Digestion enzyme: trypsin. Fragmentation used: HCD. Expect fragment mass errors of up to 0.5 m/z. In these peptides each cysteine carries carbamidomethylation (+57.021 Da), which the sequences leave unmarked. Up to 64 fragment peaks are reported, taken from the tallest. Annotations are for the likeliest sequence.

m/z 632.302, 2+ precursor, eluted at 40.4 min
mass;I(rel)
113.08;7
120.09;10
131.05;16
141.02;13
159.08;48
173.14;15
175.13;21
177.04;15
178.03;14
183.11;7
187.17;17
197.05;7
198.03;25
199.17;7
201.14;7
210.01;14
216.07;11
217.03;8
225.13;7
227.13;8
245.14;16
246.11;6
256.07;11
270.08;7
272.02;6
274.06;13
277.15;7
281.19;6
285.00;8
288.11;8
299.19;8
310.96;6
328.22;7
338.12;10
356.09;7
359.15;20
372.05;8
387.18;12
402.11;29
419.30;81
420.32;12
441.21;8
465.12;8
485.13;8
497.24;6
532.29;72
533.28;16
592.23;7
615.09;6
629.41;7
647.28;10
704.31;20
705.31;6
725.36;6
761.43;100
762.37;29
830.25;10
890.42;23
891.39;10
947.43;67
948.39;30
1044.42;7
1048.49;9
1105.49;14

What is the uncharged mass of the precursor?
1262.589 Da, i.e. (m/z − 1.00728) × 2.

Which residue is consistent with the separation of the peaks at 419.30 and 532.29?
For a gap of 112.99, the match is leucine or isoleucine (L/I), with residue mass 113.08.

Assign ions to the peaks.
120.09 imm F | 131.05 a2 | 141.02 b2-H2O | 159.08 b2 | 175.13 y1 | 198.03 b3-H2O | 216.07 b3 | 299.19 b4-H2O | 356.09 b5-H2O | 402.11 y3-NH3 | 419.30 y3 | 420.32 y3 13C | 485.13 b6-H2O | 532.29 y4 | 533.28 y4 13C | 629.41 y5-H2O | 647.28 y5 | 704.31 y6 | 705.31 y6 13C | 761.43 y7 | 762.37 y7 13C | 890.42 y8 | 891.39 y8 13C | 947.43 y9 | 948.39 y9 13C | 1048.49 y10 | 1105.49 y11

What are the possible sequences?
1. GTGTGEGGDIPFR | very strong